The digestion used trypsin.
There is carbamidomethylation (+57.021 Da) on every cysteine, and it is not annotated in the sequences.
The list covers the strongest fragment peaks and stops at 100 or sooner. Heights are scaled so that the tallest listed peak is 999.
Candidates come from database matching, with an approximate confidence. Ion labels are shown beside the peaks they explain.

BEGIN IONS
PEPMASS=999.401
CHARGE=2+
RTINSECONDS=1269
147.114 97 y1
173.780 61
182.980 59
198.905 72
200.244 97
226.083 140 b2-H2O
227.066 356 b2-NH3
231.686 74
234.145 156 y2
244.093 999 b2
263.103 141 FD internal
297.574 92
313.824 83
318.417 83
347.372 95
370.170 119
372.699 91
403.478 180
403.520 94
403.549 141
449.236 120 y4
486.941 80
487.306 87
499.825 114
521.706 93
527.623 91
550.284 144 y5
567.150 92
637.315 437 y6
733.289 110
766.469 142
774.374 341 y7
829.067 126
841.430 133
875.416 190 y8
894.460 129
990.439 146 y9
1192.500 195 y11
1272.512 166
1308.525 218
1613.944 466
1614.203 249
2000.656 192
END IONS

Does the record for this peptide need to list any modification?
No, nothing to report.

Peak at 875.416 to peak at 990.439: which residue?
It works out to 115.023, which fits aspartate (D) (residue mass 115.027).

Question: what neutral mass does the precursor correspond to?
The m/z less the proton mass (1.00728), all multiplied by 2, is 1996.787 Da.

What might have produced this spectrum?
#1 DQFDANDSDDTHSTSQSK (99%)